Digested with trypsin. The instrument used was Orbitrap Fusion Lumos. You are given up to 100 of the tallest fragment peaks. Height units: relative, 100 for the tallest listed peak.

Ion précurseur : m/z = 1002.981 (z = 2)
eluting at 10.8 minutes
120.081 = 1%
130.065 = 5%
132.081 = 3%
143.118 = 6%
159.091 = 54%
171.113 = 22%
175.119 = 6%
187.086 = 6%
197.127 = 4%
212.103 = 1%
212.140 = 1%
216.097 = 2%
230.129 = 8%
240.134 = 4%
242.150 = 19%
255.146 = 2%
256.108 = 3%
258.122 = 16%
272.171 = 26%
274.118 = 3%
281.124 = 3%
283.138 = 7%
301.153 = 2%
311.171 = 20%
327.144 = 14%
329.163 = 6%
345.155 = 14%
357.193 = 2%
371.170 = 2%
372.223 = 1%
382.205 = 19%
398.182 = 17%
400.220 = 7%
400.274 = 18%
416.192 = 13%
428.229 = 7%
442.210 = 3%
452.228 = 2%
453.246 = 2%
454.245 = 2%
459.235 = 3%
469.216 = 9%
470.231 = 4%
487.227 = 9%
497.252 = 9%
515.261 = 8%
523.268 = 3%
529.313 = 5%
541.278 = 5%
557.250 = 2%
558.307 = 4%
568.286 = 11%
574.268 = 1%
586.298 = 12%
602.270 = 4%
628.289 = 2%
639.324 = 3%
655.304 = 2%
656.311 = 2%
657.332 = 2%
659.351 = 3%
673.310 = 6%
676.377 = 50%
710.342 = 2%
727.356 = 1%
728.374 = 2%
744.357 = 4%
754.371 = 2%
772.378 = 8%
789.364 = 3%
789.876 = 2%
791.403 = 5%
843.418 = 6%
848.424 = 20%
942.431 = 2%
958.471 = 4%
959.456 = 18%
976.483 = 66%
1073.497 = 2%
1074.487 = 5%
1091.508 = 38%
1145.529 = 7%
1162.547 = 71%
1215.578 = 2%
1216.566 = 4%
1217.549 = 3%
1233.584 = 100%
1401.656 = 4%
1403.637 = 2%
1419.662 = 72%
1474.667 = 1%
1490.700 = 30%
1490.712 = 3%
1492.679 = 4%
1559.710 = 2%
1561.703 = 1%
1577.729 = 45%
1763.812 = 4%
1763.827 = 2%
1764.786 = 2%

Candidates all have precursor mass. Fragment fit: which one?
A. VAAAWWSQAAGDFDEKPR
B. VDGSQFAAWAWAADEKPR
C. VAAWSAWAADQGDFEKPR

C, VAAWSAWAADQGDFEKPR.

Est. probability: 99%
Ion assignments:
1233.584,y11
1419.662,y12
1162.547,y10
976.483,y8
159.091,W immonium
676.377,y5
1577.729,y14
1091.508,y9
1490.700,y13
272.171,y2
171.113,b2
848.424,y7
242.150,b3
959.456,y8-NH3
258.122,internal AW
327.144,internal AWS-H2O
345.155,internal AWS
416.192,internal AAWS
586.298,b6
568.286,b6-H2O
497.252,b5-H2O
772.378,b7
230.129,internal AW-CO
515.261,b5
428.229,b4
1145.529,y10-NH3
329.163,internal AAW
143.118,a2
843.418,b8
175.119,y1
529.313,y4
1074.487,y9-NH3
791.403,y6
1401.656,y12-H2O
958.471,y8-H2O
1216.566,y11-NH3
1763.812,y15
274.118,internal WS
789.364,y14++
659.351,y5-NH3
256.108,internal WS-H2O
1559.710,y14-H2O
1215.578,y11-H2O
255.146,y2-NH3
710.342,y12++
754.371,b7-H2O
1073.497,y9-H2O
120.081,F immonium